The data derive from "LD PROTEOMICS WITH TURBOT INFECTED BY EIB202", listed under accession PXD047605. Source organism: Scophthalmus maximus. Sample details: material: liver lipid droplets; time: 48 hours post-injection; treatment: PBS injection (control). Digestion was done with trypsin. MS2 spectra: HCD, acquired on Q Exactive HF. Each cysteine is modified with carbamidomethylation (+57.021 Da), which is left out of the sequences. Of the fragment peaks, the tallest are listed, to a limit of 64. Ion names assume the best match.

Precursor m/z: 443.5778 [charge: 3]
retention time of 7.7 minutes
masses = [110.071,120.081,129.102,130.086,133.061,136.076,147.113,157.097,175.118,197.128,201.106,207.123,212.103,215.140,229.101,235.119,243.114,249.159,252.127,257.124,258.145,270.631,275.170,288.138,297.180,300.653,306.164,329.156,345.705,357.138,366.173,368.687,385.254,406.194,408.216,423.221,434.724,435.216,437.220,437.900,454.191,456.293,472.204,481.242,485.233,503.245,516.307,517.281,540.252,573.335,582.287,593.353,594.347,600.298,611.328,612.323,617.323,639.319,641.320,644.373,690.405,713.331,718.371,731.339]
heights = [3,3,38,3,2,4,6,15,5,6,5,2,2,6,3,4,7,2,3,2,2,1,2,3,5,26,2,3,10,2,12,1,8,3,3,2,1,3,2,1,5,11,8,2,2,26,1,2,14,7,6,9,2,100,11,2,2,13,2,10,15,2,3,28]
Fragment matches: 110.071 -> H immonium | 175.118 -> y1 | 270.631 -> b5^2 | 297.180 -> y5^2 | 329.156 -> b3 | 345.705 -> y6^2 | 368.687 -> b7^2 | 385.254 -> y3 | 437.220 -> b8^2 | 437.900 -> prec-NH3^3 | 456.293 -> y4 | 540.252 -> b5 | 593.353 -> y5 | 611.328 -> a6 | 639.319 -> b6 | 690.405 -> y6 | 718.371 -> b7-H2O
ID: GRDPNVPHAPIR
P(correct): 0.99
Modifications: none | Monoisotopic mass: 1327.7109 Da | Explained intensity: 24% | Order taken from the database: G1-D3, P4-N5, P10-I11
Looks chimeric with: GVMPPGSDK (2+), giving 147.113 -> y1 | 157.097 -> b2 | 288.138 -> b3 | 406.194 -> y4 | 503.245 -> y5 | 600.298 -> y6 | 731.339 -> y7